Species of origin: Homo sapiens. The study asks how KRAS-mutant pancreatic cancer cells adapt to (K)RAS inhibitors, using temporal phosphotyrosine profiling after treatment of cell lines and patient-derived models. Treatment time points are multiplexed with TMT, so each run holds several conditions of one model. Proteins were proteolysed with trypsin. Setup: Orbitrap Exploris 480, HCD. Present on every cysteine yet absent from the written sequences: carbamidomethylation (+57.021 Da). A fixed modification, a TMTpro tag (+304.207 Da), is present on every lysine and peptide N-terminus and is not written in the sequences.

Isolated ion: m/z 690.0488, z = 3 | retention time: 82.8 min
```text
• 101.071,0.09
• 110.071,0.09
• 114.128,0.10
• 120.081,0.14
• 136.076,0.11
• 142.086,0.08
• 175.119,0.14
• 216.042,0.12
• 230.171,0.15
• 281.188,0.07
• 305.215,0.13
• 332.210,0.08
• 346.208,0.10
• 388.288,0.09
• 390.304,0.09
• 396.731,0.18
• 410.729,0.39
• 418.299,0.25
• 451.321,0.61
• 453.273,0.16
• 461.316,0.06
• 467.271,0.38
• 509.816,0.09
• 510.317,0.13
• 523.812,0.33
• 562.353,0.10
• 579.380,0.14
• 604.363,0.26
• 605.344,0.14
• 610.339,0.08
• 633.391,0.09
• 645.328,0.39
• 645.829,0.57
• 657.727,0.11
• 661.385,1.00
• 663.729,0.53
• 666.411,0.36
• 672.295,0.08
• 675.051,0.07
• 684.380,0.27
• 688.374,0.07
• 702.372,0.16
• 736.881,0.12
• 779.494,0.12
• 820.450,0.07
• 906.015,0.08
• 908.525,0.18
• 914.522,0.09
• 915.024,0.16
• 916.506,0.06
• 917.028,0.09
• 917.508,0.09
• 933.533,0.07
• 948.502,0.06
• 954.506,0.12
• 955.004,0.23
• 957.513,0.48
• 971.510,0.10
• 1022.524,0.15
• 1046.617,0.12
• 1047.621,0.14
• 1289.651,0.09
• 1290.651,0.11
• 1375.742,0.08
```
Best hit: RTEELIY[Phospho]LSQK [high, 99%]
Matched intensity: 44%
Cleavages seen: 9 of 10
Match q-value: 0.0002
From protein: Rho guanine nucleotide exchange factor 5 (ARHGEF5, Q12774)
Position in protein: 1364-1374
Protein's organism: Homo sapiens
Neutral mass: 2067.125 Da
Stretches of unproven order: T2-E3
Peak labels:
mz,ion
451.321,y1
579.380,y2
666.411,y3
779.494,y4
1022.524,y5
461.316,b1
346.208,b3^2
820.450,b4
410.729,b4^2
933.533,b5
467.271,b5^2
1046.617,b6
523.812,b6^2
1289.651,b7
645.328,b7^2
916.506,b5-17
684.380,prec-17^3
101.071,immonium Q
136.076,immonium Y
216.042,immonium Y(ph)
305.215,cleaved tag
645.829,b7^2 iso1
1047.621,b6 iso1
1290.651,b7 iso1